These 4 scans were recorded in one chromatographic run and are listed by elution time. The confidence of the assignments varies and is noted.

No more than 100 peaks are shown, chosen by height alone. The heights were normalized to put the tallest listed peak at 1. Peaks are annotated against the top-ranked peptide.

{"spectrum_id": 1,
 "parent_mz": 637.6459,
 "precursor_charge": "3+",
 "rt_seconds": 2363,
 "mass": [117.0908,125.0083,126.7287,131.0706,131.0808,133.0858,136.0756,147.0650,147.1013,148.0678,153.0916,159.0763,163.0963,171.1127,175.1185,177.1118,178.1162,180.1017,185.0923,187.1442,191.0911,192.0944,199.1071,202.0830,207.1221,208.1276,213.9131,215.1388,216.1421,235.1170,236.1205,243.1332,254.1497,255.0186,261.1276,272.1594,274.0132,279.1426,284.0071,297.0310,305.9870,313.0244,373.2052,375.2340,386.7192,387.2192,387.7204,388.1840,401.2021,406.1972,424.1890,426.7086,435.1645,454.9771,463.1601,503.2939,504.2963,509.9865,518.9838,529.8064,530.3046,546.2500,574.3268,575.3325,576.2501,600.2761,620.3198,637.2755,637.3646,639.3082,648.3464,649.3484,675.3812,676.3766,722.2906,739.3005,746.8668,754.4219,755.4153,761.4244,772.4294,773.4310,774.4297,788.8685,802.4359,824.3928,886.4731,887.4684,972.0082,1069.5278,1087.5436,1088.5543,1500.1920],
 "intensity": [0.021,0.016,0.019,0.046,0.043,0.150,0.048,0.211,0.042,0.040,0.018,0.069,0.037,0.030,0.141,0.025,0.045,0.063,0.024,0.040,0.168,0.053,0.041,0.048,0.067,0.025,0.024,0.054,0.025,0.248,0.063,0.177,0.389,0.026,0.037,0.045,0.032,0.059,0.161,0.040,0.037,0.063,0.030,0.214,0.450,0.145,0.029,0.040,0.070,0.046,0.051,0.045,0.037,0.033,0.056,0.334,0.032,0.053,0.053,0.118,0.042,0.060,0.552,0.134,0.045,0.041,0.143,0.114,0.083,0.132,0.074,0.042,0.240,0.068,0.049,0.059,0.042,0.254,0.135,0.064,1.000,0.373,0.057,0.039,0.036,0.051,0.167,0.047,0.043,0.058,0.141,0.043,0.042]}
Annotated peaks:
175.1185 y1
375.2340 y3
503.2939 y4
574.3268 y5
675.3812 y6
772.4294 y7
386.7192 y7(2+)
886.4731 y8
1087.5436 y10
159.0763 b2
272.1594 b3
401.2021 b4
824.3928 b7
754.4219 y7-18
1069.5278 y10-18
746.8668 y13-18(2+)
254.1497 b3-18
546.2500 b5-18
131.0808 a2
373.2052 a4
171.1127 internal PT-28
187.1442 internal TL-28
199.1071 internal PT
202.0830 internal SN
215.1388 internal TL
243.1332 internal LE
261.1276 internal LM(+15.99)
388.1840 internal TAQS
406.1972 internal LEY
424.1890 internal YLM(+15.99)
463.1601 internal M(+15.99)SNN
136.0756 imm. Y
387.2192 y7(2+) M+1
387.7204 y7(2+) M+2
504.2963 y4 M+1
575.3325 y5 M+1
773.4310 y7 M+1
774.4297 y7 M+2
887.4684 y8 M+1
1088.5543 y10 M+1
Candidate peptides:
1) GTLEYLM(+15.99)SNNPTAQSLR	near certain, 99%

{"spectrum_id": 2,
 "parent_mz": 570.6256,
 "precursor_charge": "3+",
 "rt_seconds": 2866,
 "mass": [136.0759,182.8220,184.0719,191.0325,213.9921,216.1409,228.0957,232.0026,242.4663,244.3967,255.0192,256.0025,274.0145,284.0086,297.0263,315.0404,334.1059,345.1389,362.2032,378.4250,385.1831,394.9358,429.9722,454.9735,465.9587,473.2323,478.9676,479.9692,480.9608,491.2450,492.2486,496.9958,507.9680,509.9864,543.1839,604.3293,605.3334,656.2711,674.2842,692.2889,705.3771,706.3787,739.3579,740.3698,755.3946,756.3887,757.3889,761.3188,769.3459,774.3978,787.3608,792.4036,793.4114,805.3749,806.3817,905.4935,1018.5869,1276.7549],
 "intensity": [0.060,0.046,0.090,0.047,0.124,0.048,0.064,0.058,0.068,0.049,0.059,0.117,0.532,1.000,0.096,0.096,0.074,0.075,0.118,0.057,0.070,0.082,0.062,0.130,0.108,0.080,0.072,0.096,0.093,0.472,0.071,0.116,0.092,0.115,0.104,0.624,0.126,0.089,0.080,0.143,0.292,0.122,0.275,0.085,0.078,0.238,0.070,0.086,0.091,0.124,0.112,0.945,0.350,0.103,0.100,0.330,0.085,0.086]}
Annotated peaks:
362.2032 y3
491.2450 y4
604.3293 y5
705.3771 y6
792.4036 y7
905.4935 y8
692.2889 b7
805.3749 b8
473.2323 y4-18
774.3978 y7-18
228.0957 b3-18
674.2842 b7-18
787.3608 b8-18
334.1059 internal GM(+15.99)E
345.1389 internal ENT
492.2486 y4 M+1
605.3334 y5 M+1
706.3787 y6 M+1
793.4114 y7 M+1
806.3817 b8 M+1
Candidate peptides:
1) GSTGM(+15.99)EILLSTLENTK	very likely, 90%

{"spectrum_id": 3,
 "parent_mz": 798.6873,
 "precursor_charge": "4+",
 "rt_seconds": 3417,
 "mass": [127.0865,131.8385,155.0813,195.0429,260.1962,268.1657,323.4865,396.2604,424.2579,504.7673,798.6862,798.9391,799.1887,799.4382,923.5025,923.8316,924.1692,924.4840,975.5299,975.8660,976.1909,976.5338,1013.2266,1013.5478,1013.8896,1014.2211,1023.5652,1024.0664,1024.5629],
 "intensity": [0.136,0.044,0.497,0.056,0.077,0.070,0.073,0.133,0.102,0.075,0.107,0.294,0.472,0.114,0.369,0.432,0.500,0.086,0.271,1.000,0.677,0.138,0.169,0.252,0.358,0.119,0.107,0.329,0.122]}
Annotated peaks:
260.1962 y2
923.5025 y15(2+)
1023.5652 y17(2+)
975.5299 y25(3+)
1013.2266 y26(3+)
155.0813 b2
268.1657 b3
424.2579 b5
127.0865 a2
396.2604 a5
798.6862 p(4+)
798.9391 p(4+) M+1
799.1887 p(4+) M+2
799.4382 p(4+) M+3
Candidate peptides:
1) GPLGVTEELHIISFTVKYTYQGLKQELK	toss-up, 60%
2) something unlisted	toss-up, 40%

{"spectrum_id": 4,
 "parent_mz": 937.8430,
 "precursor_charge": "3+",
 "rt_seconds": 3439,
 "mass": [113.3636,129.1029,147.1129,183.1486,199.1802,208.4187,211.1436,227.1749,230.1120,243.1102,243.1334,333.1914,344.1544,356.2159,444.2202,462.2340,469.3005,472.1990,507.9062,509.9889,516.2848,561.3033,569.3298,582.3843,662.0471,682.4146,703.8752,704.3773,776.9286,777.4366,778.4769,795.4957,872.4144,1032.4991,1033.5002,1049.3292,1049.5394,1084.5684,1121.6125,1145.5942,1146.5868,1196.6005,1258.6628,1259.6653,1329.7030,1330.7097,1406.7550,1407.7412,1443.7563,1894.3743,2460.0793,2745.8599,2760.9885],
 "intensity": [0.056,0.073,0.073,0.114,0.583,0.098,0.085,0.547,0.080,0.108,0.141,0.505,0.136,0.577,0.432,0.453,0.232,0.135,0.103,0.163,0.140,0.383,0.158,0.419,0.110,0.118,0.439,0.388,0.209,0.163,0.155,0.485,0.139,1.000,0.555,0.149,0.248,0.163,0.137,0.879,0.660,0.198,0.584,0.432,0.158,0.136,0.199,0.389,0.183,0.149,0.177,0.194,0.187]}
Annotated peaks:
147.1129 y1
333.1914 y2
462.2340 y3
561.3033 y4
1032.4991 y8
1258.6628 y10
1329.7030 y11
1443.7563 y12
227.1749 b2
356.2159 b3
469.3005 b4
582.3843 b5
795.4957 b7
129.1029 y1-18
444.2202 y3-18
1049.5394 y18-17(2+)
778.4769 b7-17
199.1802 a2
230.1120 internal TQ
243.1102 internal QN
243.1334 internal IE
344.1544 internal TQN
1033.5002 y8 M+1
1259.6653 y10 M+1
1330.7097 y11 M+1
Candidate peptides:
1) IIELLNVTELTQNALINDELVEWK as its M+1 isotope	very likely, 90%

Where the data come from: The sample analysed here came from Homo sapiens. The sample was digested using trypsin. The data were collected using HCD fragmentation.